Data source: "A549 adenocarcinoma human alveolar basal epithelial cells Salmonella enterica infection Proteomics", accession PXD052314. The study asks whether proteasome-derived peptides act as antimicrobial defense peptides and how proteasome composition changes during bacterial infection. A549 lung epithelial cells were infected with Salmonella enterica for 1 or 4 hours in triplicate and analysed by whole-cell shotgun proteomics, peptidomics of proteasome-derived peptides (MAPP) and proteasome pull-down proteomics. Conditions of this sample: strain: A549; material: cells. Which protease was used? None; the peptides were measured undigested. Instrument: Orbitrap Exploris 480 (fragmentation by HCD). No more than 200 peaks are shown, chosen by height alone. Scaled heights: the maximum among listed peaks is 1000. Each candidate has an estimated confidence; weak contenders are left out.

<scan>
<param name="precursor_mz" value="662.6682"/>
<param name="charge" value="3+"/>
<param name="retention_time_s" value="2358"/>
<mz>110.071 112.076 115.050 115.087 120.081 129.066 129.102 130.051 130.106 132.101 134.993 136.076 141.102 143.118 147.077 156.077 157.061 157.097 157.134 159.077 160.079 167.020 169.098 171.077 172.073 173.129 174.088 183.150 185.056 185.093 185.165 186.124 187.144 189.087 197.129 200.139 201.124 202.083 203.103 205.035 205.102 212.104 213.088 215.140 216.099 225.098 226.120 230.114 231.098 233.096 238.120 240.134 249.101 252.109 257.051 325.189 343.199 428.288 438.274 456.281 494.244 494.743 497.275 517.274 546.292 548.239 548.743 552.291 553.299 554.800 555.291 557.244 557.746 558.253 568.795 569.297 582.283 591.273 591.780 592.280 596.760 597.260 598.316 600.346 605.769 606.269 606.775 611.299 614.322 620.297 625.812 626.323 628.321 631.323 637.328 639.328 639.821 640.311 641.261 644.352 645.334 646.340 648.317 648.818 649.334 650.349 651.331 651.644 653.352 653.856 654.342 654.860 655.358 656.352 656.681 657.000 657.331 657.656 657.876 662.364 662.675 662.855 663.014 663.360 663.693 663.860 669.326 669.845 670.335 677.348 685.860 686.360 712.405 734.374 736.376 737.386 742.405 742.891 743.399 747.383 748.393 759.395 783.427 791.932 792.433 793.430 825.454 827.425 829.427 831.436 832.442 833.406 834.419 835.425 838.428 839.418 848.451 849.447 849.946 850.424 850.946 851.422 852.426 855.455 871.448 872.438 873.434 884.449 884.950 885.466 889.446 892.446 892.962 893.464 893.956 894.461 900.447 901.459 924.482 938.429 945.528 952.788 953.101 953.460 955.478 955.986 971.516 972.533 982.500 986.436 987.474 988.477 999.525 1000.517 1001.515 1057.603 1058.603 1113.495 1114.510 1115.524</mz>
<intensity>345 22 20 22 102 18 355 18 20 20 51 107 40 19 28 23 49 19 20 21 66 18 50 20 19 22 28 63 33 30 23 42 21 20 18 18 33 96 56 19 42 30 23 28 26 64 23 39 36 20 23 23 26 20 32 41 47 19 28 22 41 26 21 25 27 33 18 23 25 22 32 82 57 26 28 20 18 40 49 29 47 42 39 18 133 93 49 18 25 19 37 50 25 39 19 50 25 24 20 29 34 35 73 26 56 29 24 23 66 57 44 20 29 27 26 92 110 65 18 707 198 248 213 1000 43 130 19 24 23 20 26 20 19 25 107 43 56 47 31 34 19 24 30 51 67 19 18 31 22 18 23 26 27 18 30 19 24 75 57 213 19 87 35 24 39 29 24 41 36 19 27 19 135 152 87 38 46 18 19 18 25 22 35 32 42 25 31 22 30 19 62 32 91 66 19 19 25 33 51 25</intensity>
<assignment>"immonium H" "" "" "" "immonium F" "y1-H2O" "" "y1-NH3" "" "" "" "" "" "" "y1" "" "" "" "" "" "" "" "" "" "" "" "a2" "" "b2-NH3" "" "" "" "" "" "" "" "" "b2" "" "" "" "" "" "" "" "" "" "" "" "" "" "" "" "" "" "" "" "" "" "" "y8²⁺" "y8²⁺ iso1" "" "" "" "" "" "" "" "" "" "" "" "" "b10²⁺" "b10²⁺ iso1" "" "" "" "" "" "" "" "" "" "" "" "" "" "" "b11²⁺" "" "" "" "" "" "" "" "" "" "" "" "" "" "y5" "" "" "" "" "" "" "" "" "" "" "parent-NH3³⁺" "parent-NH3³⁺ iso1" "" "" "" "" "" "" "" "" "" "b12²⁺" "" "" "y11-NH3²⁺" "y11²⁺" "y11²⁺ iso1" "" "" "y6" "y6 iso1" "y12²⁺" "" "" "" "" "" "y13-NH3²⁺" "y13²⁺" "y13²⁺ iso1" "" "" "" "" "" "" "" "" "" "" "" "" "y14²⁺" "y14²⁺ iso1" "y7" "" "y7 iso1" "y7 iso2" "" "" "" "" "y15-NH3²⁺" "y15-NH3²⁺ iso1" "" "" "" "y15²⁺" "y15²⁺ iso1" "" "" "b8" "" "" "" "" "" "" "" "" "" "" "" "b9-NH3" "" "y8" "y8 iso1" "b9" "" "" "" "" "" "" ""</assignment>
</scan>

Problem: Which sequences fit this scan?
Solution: SNSDVIRQVHNSFARQQ [firm]

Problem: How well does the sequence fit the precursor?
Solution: By calculation the m/z is 662.6682, which means an error of 0.0 ppm.

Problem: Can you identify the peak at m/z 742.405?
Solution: m/z 742.405: y12²⁺, the last 12 residues (IRQVHNSFARQQ), charge 2+.

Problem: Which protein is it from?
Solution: Ubiquitin carboxyl-terminal hydrolase isozyme L5 (UCHL5, Q9Y5K5, Homo sapiens), residues 131 to 147.